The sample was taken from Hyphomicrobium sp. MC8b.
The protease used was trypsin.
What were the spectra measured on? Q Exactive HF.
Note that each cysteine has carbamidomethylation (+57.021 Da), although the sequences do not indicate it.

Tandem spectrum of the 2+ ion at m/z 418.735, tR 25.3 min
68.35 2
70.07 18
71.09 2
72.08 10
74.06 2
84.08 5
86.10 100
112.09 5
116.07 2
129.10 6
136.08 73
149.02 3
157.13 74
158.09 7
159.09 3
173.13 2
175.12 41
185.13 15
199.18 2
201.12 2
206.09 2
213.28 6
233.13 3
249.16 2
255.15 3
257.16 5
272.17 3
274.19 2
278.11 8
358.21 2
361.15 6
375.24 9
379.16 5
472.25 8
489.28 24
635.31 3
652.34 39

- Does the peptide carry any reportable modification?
  No modification to report.

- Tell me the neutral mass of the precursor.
  M = (m/z − 1.00728) × 2 = 835.455 Da.

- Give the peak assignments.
  86.10 [L/I immonium] | 157.13 [a2] | 136.08 [Y immonium] | 175.12 [y1] | 652.34 [y5] | 489.28 [y4] | 185.13 [b2] | 72.08 [V immonium] | 375.24 [y3] | 472.25 [y4-NH3] | 278.11 [int(YN)] | 158.09 [y1-NH3] | 361.15 [int(YNT-H2O)] | 257.16 [y2-NH3] | 379.16 [int(YNT)] | 112.09 [R-NH3 immonium] | 635.31 [y5-NH3] | 358.21 [y3-NH3] | 201.12 [int(TV)] | 274.19 [y2] | 74.06 [T immonium] | 173.13 [int(TV-CO)]

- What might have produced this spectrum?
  {"ALYNTVR": "very strong"}